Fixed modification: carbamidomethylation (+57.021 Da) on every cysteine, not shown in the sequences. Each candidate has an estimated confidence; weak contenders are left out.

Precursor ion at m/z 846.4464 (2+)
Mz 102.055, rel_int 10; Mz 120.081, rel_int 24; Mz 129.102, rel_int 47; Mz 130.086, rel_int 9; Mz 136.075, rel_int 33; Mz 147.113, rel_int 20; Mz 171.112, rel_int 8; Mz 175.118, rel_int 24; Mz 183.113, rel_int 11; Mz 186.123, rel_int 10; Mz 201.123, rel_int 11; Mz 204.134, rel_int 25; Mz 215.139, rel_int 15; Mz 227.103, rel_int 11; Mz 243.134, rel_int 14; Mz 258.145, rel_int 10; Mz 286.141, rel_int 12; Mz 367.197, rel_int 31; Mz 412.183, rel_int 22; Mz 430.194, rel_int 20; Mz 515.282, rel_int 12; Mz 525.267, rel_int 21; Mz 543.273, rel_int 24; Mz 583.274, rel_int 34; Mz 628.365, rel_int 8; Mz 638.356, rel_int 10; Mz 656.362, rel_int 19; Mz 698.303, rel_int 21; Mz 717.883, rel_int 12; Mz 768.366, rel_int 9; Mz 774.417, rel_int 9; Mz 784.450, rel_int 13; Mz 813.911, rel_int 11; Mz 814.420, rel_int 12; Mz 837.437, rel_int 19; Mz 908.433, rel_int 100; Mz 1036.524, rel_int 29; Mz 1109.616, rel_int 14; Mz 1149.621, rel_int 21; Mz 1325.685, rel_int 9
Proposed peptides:
* SGIGDILKPLN(deam)SEYGK (99%)
Modifications: deamidation on N11
Formula: C75H122N18O26
Error: +0.3 ppm
Matched intensity: 82%
Cleavages seen: 11 of 15
Protein's organism: Marchantia polymorpha
Assigned peaks:
Mz 102.055, rel_int 10, assignment immonium E; Mz 120.081, rel_int 24, assignment ?; Mz 129.102, rel_int 47, assignment y1-H2O; Mz 130.086, rel_int 9, assignment y1-NH3; Mz 136.075, rel_int 33, assignment immonium Y; Mz 147.113, rel_int 20, assignment y1; Mz 171.112, rel_int 8, assignment int GI; Mz 175.118, rel_int 24, assignment ?; Mz 183.113, rel_int 11, assignment ?; Mz 186.123, rel_int 10, assignment y2-H2O; Mz 201.123, rel_int 11, assignment ?; Mz 204.134, rel_int 25, assignment y2; Mz 215.139, rel_int 15, assignment ?; Mz 227.103, rel_int 11, assignment ?; Mz 243.134, rel_int 14, assignment ?; Mz 258.145, rel_int 10, assignment b3; Mz 286.141, rel_int 12, assignment int IGD; Mz 367.197, rel_int 31, assignment y3; Mz 412.183, rel_int 22, assignment b5-H2O; Mz 430.194, rel_int 20, assignment b5; Mz 515.282, rel_int 12, assignment a6; Mz 525.267, rel_int 21, assignment b6-H2O; Mz 543.273, rel_int 24, assignment b6; Mz 583.274, rel_int 34, assignment y5; Mz 628.365, rel_int 8, assignment a7; Mz 638.356, rel_int 10, assignment b7-H2O; Mz 656.362, rel_int 19, assignment b7; Mz 698.303, rel_int 21, assignment y6; Mz 717.883, rel_int 12, assignment y13^2; Mz 768.366, rel_int 9, assignment ?; Mz 774.417, rel_int 9, assignment y14^2; Mz 784.450, rel_int 13, assignment b8; Mz 813.911, rel_int 11, assignment ?; Mz 814.420, rel_int 12, assignment ?; Mz 837.437, rel_int 19, assignment precursor-H2O^2; Mz 908.433, rel_int 100, assignment y8; Mz 1036.524, rel_int 29, assignment y9; Mz 1109.616, rel_int 14, assignment b11; Mz 1149.621, rel_int 21, assignment y10; Mz 1325.685, rel_int 9, assignment b13

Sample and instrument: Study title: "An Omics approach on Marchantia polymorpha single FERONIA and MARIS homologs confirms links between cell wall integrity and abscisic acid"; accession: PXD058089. The sample was obtained from Marchantia polymorpha. Experimental condition: run type: fraction series; material: thallus with rhizoids; pooled conditions: Tak-1, Tak-2, Mpfer-1, Mpmri-1; extract: strong cation exchange fractionation; fraction: SCX fraction 6. Digestion: trypsin. Fragment spectra were generated by HCD and measured on Q Exactive Plus.